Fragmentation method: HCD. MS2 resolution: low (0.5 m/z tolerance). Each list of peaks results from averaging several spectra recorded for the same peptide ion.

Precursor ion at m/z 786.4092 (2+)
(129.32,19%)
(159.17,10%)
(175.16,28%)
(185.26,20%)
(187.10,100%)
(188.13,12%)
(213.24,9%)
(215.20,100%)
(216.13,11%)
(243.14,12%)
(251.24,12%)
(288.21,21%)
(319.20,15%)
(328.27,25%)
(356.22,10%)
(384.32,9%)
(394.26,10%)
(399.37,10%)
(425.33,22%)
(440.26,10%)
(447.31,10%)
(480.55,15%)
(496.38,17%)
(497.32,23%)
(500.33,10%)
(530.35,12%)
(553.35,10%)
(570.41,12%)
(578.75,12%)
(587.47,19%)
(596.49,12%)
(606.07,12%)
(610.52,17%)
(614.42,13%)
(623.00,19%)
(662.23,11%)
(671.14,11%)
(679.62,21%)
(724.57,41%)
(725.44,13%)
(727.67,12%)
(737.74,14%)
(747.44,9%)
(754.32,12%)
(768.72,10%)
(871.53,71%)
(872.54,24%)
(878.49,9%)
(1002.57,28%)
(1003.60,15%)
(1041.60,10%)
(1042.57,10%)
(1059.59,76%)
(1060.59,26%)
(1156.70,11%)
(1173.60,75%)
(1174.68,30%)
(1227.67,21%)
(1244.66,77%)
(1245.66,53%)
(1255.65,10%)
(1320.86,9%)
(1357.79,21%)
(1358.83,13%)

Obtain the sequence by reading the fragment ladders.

The precursor sits at m/z 786.4092 with charge 2+, so the neutral mass is 1570.804 Da.

Beginning at water plus a proton (19.018), read the y ions from the C-terminus:
y1 175.16: +156.14 = R
y2 288.21: +113.05 = L/I
y3 425.33: +137.12 = H
y5 610.52: +185.19 = a gap (could be A + N, or G + K/Q, in either order)
y6 724.57: +114.05 = N
y7 871.53: +146.96 = F
y8 1002.57: +131.04 = M
y9 1059.59: +57.02 = G
y10 1173.60: +114.01 = N
y11 1244.66: +71.06 = A
y12 1357.79: +113.13 = L/I
MH+ - last y ion: 214.02 = a gap (could be D + V, or L/I + T, in either order)

b series (read from the N-terminus; start 1.007, a proton):
b2 215.20: +214.19 = a gap (could be D + V, or L/I + T, in either order)
b3 328.27: +113.07 = L/I
b4 399.37: +71.10 = A
b6 570.41: +171.04 = a gap (could be G + N, in either order)

So far the sequence reads [gap 214.19]LANGMFN[gap 185.19]HLR, with masses in place of the unread parts. Any L could be I.

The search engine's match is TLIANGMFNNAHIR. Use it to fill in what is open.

The gap of 214.19 is TL, calculated 214.132.
The gap of 185.19 is NA, calculated 185.080.
The peptide's calculated mass is 1570.804 Da.

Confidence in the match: very high, 99%
Peak assignments:
175.16 → y1
187.10 → a2
215.20 → b2
288.21 → y2
328.27 → b3
399.37 → b4
425.33 → y3
496.38 → y4 or b5-NH3
530.35 → y9^2+
553.35 → b6-NH3
570.41 → b6
587.47 → y10^2+
610.52 → y5
623.00 → y11^2+
679.62 → y12^2+
724.57 → y6
725.44 → y6 13C
871.53 → y7
872.54 → y7 13C
1002.57 → y8
1003.60 → y8 13C
1041.60 → y9-H2O
1059.59 → y9
1060.59 → y9 13C
1173.60 → y10
1174.68 → y10 13C
1227.67 → y11-NH3
1244.66 → y11
1245.66 → y11 13C
1357.79 → y12
1358.83 → y12 13C